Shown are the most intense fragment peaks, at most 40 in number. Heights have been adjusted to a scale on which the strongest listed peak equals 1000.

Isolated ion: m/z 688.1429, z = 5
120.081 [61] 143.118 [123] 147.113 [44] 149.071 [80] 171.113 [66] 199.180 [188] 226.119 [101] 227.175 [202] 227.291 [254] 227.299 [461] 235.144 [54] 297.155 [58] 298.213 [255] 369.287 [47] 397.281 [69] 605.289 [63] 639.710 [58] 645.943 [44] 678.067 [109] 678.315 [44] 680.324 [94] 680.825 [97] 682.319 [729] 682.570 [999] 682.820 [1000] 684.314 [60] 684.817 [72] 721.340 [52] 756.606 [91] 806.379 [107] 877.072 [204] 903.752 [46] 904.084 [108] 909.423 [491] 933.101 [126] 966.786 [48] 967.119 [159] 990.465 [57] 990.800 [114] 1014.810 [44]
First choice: LLAVAATAPPDAPNREEVFDERAANFENHSGK (0.90)
PTMs: none; Monoisotopic mass: 3435.6807 Da; Error: -0.8 ppm; Intensity explained: 33%; Cleavages seen: 11 of 31; Protein: Vinculin (VCL, P18206); Position in protein: 608-639; Species: Homo sapiens; Neutral mass: 3435.678 Da
Annotation:
  147.113 y1
  680.324 y12 2+
  806.379 y21 3+
  877.072 y23 3+
  909.423 y24 3+
  933.101 y25 3+
  966.786 y26 3+
  990.465 y27 3+
  227.175 b2
  298.213 b3
  397.281 b4
  199.180 a2
  369.287 a4
  120.081 imm F
  680.825 y12 2+ isotope
  967.119 y26 3+ isotope
  990.800 y27 3+ isotope

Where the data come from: The sample was obtained from Homo sapiens. Peptides were produced with trypsin as the protease. MS2 spectra: HCD, acquired on Orbitrap Exploris 480.